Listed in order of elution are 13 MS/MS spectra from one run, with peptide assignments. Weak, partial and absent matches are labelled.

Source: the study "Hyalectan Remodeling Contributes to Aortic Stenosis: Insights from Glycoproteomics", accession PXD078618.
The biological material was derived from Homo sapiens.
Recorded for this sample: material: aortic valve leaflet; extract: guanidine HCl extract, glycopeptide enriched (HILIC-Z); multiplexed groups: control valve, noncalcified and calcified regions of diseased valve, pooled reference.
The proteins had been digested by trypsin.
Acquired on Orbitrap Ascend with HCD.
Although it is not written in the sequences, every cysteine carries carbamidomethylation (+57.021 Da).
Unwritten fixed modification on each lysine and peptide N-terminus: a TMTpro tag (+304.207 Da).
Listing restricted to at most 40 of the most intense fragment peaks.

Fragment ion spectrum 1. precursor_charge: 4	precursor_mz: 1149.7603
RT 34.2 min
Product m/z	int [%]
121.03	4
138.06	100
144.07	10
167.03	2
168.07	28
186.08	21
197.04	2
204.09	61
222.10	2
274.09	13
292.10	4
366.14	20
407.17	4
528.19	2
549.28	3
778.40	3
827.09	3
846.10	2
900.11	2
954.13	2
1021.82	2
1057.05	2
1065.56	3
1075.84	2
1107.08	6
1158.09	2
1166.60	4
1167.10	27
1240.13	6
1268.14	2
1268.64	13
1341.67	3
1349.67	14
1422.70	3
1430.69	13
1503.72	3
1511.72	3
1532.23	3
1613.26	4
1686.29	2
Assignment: unknown

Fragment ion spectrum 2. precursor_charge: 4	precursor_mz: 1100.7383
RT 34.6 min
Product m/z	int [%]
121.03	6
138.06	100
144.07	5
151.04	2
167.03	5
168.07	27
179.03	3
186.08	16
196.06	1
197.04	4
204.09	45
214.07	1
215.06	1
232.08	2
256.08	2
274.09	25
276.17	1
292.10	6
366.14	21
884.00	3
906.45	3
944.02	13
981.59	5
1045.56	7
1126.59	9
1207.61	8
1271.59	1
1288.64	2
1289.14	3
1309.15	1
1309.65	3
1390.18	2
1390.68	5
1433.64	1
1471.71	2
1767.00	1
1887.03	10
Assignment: KEDALNETR carrying about 2716 Da of N-glycan of unsettled composition
ID confidence: 90%
Peak labels: ox HexNAc fragment (138.06); ox HexNAc fragment (144.07); ox HexNAc-2H2O (168.07); ox HexNAc-H2O (186.08); ox HexNAc (204.09); ox NeuAc-H2O (274.09); y2+ (276.17); ox NeuAc (292.10); ox HexHexNAc (366.14); Y1++ (944.02); b3+ (981.59); Y2++ (1045.56); Y3++ (1126.59); Y4++ (1207.61); Y5++ (1288.64); Y5++ M+1 (1289.14); Y1+ (1887.03)

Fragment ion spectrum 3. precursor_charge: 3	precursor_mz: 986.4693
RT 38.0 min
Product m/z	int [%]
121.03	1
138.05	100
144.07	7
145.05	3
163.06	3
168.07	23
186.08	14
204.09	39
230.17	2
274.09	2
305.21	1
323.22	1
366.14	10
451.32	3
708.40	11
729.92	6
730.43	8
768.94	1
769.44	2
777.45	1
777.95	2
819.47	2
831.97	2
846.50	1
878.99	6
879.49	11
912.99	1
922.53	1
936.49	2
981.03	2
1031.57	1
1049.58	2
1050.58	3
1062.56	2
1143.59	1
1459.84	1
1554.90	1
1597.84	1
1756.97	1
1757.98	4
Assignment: GGNVTLPCK carrying about 1403 Da of N-glycan of unsettled composition
ID confidence: 90%
Peak labels: ox HexNAc fragment (138.05); ox HexNAc fragment (144.07); ox HexNAc-2H2O (168.07); ox HexNAc-H2O (186.08); ox HexNAc (204.09); whole tag (305.21); ox HexHexNAc (366.14); y1+ (451.32); y3+ (708.40); Y0++ (777.45); b6+ (846.50); Y1++ (878.99); Y1++ M+1 (879.49); y5+ (922.53); Y1+ (1756.97)

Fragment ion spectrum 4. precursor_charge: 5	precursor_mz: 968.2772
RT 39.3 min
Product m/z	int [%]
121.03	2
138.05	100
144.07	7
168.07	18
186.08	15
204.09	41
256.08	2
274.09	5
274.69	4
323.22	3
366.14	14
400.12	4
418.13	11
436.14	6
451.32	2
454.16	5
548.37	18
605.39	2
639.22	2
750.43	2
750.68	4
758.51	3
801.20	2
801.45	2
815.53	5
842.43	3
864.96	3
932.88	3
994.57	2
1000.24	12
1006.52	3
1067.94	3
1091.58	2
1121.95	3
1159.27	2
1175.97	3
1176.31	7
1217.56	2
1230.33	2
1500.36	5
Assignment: unassigned

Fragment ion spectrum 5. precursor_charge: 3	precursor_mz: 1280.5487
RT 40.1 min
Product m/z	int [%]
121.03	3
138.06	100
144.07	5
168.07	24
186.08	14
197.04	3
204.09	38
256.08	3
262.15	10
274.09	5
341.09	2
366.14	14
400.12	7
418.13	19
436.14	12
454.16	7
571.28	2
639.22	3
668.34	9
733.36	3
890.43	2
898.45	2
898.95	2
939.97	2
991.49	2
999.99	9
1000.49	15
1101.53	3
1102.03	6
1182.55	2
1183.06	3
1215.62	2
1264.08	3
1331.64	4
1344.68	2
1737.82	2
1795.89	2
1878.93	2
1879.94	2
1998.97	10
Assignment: FEN[+2042.7196]QTGFPPPDSR via the M+1 peak
ID confidence: 90%
Modifications: an N-glycan of composition HexNAc4Hex4NeuAc2 on N3; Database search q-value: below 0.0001; Taxon: Homo sapiens
Peak labels: ox HexNAc fragment (138.06); ox HexNAc fragment (144.07); ox HexNAc-2H2O (168.07); ox HexNAc-H2O (186.08); ox HexNAc (204.09); y2+ (262.15); ox NeuAc-H2O (274.09); ox HexHexNAc (366.14); y5+ (571.28); y6+ (668.34); Y0++ (898.45); Y0++ M+1 (898.95); Y1++ (999.99); Y1++ M+1 (1000.49); y10+ (1101.53); Y3++ (1182.55); Y3++ M+1 (1183.06); Y0+ (1795.89); Y1+ (1998.97)

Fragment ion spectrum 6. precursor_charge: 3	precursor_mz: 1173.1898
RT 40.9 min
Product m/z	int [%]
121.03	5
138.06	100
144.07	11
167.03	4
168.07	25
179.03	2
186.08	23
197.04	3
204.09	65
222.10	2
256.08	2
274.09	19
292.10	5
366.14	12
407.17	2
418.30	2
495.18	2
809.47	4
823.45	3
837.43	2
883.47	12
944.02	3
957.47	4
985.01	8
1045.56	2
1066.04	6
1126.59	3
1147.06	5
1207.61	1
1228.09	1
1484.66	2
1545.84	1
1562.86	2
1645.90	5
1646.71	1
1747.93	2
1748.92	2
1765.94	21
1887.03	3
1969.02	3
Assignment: LYLDHNN[+1954.7036]LTR
ID confidence: 90%
Modifications: an N-glycan of composition HexNAc5Hex4NeuAc1 on N7; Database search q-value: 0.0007; Taxon: Homo sapiens
Peak labels: ox HexNAc fragment (138.06); ox HexNAc fragment (144.07); ox HexNAc-2H2O (168.07); ox HexNAc-H2O (186.08); ox HexNAc (204.09); ox NeuAc-H2O (274.09); ox NeuAc (292.10); ox HexHexNAc (366.14); b1+ (418.30); b4+ (809.47); Y1++ (883.47); Y2++ (985.01); Y3++ (1066.04); Y4++ (1147.06); Y5++ (1228.09); Y0+ (1562.86); Y1+ (1765.94); Y2+ (1969.02)

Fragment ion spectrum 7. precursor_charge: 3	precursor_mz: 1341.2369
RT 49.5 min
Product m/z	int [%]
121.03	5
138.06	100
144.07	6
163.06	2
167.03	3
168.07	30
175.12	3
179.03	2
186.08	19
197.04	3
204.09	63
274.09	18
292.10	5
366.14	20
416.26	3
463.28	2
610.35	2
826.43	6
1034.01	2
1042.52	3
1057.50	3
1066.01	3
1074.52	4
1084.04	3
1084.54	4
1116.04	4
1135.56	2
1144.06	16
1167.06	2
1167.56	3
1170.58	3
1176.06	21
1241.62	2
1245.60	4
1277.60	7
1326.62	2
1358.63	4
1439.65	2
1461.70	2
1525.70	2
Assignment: GTFTDCALAN[+1872.6505]M[+15.9949]TEQIR via the M+1 peak
ID confidence: 90%
Modifications: an N-glycan of composition HexNAc3Hex6NeuAc1 on N10 and oxidation on M11; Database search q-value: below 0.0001; Taxon: Homo sapiens
Peak labels: ox HexNAc fragment (138.06); ox HexNAc fragment (144.07); ox HexNAc-2H2O (168.07); y1+ (175.12); ox HexNAc-H2O (186.08); ox HexNAc (204.09); ox NeuAc-H2O (274.09); ox NeuAc (292.10); ox HexHexNAc (366.14); y3+ (416.26); b2+ (463.28); b3+ (610.35); b5+ (826.43); b7+ (1057.50); y9-NH3+ (1074.52); b8+ (1170.58); Y1++ (1176.06); b9+ (1241.62); Y2++ (1277.60); Y3++ (1358.63); Y4++ (1439.65)

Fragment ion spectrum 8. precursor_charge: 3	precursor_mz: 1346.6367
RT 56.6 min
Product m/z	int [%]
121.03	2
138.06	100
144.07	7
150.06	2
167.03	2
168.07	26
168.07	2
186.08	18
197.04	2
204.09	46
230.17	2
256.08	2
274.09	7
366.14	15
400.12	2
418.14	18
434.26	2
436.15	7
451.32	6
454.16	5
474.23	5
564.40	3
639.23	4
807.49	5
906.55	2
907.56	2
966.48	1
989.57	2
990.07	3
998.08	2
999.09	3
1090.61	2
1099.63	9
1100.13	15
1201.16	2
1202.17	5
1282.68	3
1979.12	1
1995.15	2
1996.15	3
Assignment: EVNDTLLVNELK plus an N-glycan near 2043 Da; its composition is open
ID confidence: 90%
Peak labels: ox HexNAc fragment (138.06); ox HexNAc fragment (144.07); ox HexNAc-2H2O (168.07); ox HexNAc-H2O (186.08); ox HexNAc (204.09); ox NeuAc-H2O (274.09); ox HexHexNAc (366.14); b1+ (434.26); y1+ (451.32); y2+ (564.40); y4+ (807.49); y5+ (906.55); y5+ M+1 (907.56); Y0++ (998.08); Y1++ (1099.63); Y1++ M+1 (1100.13); Y2++ (1201.16); Y0+ (1995.15); Y0+ M+1 (1996.15)

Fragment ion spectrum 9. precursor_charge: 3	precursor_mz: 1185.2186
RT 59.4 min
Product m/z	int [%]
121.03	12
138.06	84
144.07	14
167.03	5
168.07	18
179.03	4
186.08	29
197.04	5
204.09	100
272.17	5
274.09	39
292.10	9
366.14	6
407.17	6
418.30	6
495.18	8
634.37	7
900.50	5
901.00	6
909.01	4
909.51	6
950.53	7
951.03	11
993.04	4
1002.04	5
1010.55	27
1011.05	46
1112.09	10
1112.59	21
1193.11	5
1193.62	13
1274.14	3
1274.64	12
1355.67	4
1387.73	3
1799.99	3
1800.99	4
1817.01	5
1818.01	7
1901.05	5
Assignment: ITDIEN[+1735.6293]GSLANIPR via the M+1 peak
ID confidence: 90%
Modifications: an N-glycan of composition HexNAc4Hex3Fuc1NeuAc1 on N6; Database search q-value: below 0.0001; Taxon: Homo sapiens
Peak labels: ox HexNAc fragment (138.06); ox HexNAc fragment (144.07); ox HexNAc-2H2O (168.07); ox HexNAc-H2O (186.08); ox HexNAc (204.09); y2+ (272.17); ox NeuAc-H2O (274.09); ox NeuAc (292.10); ox HexHexNAc (366.14); b1+ (418.30); b3+ (634.37); Y0++ (909.01); Y0++ M+1 (909.51); Y1++ (1010.55); Y1++ M+1 (1011.05); Y2++ (1112.09); Y2++ M+1 (1112.59); Y3++ (1193.11); Y3++ M+1 (1193.62); Y4++ (1274.14); Y4++ M+1 (1274.64); Y0+ (1817.01); Y0+ M+1 (1818.01)

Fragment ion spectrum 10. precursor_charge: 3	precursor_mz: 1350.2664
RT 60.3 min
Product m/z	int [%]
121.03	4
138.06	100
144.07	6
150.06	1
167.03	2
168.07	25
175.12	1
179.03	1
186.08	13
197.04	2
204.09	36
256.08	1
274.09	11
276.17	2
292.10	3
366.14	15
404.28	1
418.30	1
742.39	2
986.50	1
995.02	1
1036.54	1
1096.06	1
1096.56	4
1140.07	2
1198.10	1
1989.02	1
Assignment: no peptide assigned

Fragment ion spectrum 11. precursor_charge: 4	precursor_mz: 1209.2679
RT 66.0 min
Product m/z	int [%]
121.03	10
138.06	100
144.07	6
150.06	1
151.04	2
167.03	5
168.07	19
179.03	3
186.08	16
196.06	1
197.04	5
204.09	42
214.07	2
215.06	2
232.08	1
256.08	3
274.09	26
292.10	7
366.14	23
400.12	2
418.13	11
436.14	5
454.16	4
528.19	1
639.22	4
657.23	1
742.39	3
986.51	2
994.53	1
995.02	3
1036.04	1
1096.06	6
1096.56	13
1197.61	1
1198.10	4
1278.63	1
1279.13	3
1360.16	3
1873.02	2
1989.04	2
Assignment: no peptide assigned

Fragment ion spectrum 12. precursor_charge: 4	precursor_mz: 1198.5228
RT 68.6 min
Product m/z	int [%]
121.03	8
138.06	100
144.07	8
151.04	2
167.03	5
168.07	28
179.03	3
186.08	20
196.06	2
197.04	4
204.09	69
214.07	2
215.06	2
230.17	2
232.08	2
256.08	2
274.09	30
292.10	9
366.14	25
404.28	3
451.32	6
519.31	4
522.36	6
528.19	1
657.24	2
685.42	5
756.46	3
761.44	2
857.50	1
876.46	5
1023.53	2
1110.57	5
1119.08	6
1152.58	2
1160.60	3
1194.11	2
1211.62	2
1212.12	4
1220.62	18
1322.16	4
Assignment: VDLEDFENNTAYAK, glycosylated (about 2554 Da of glycan, composition uncertain)
ID confidence: 90%
Peak labels: ox HexNAc fragment (138.06); ox HexNAc fragment (144.07); ox HexNAc-2H2O (168.07); ox HexNAc-H2O (186.08); ox HexNAc (204.09); ox NeuAc-H2O (274.09); ox NeuAc (292.10); ox HexHexNAc (366.14); b1+ (404.28); y1+ (451.32); b2+ (519.31); y2+ (522.36); ox Hex2HexNAc (528.19); ox HexHexNAcNeuAc (657.24); y3+ (685.42); y4+ (756.46); b4+ (761.44); y5+ (857.50); b5+ (876.46); b6+ (1023.53); Y0++ (1119.08); b7+ (1152.58); Y1++ (1220.62); Y2++ (1322.16)

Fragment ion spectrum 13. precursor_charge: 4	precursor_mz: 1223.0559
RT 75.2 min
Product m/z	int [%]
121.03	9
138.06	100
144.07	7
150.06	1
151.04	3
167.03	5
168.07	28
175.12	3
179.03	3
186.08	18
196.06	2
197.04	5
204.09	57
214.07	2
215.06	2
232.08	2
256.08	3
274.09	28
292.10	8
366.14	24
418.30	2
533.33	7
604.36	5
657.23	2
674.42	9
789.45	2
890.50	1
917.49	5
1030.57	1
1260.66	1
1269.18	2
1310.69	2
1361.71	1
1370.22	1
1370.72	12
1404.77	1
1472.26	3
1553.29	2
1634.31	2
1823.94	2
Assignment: no reliable match